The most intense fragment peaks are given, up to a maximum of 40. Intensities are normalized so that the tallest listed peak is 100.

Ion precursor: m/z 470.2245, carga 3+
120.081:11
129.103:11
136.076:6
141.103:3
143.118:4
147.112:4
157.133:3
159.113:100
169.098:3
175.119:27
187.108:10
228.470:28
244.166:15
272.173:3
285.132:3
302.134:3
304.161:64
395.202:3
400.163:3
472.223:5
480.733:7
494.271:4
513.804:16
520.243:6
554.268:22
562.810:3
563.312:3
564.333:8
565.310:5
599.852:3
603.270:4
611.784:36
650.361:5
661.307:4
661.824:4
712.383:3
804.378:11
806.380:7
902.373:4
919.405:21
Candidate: SVDFHFRTDER, probability 0.99
Source protein: Targeting protein for Xklp2 (TPX2, Q9ULW0) | Residues: 257-267 | Organism: Homo sapiens | Neutral mass: 1407.652 Da
Identified fragments: 120.081 (imm F); 159.113 (a2); 169.098 (b2-H2O); 175.119 (y1); 187.108 (b2); 285.132 (int. FH); 302.134 (b3); 304.161 (y2); 400.163 (int. DFH); 472.223 (y7-NH3++); 480.733 (y7++); 554.268 (y8++); 603.270 (y9-NH3++); 611.784 (y9++); 806.380 (y6-NH3)

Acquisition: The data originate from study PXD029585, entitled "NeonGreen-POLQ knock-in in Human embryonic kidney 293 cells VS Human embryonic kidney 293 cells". Sample from Homo sapiens. Sample details: strain: HEK-293T; material: nuclear extract; extract: mNeonGreen-Trap immunoprecipitation. Digestion protease: trypsin. The measurements used Orbitrap Exploris 480 as the mass spectrometer and HCD for fragmentation.